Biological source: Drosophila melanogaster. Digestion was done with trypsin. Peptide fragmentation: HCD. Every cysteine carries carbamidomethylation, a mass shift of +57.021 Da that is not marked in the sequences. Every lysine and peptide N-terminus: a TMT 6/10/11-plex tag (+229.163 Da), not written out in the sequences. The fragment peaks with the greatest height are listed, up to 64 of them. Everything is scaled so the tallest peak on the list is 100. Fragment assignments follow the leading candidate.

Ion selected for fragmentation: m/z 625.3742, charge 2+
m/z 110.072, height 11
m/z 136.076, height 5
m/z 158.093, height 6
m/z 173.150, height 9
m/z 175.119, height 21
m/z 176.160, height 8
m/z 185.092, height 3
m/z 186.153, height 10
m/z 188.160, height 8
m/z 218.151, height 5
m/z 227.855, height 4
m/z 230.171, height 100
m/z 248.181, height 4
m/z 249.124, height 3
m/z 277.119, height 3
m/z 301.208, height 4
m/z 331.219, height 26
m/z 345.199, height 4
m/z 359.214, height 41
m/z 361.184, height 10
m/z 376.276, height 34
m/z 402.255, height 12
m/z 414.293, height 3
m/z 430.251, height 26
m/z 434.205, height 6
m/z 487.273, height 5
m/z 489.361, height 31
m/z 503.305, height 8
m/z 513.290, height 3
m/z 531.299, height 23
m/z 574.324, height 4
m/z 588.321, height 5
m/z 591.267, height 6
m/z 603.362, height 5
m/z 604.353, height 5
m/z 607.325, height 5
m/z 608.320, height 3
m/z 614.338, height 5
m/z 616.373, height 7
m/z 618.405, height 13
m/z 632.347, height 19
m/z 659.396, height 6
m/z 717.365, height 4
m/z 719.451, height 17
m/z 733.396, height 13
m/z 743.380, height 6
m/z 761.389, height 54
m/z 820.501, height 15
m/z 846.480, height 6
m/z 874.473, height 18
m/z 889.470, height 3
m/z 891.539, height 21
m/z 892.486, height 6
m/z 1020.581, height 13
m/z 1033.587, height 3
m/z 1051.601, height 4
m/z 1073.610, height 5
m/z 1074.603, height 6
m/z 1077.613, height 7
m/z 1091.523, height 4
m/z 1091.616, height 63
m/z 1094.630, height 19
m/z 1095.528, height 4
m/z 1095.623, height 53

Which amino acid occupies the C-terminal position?
K, lysine.

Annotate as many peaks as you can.
230.171 -> cleaved tag | 331.219 -> a1 | 359.214 -> b1 | 376.276 -> y1 | 402.255 -> a2 | 430.251 -> b2 | 489.361 -> y2 | 503.305 -> a3 | 513.290 -> b3-H2O | 531.299 -> b3 | 604.353 -> a4 | 614.338 -> b4-H2O | 616.373 -> p-H2O^2+ | 618.405 -> y3 | 632.347 -> b4 | 719.451 -> y4 | 733.396 -> a5 | 743.380 -> b5-H2O | 761.389 -> b5 | 820.501 -> y5 | 846.480 -> a6 | 874.473 -> b6 | 891.539 -> y6

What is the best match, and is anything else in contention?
{"EATTELK": "high, 99%"}

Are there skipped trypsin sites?
None were missed.

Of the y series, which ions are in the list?
y1, y2, y3, y4, y5 and y6.

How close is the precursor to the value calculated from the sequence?
Theoretical m/z = 625.3738, thus error = +0.6 ppm.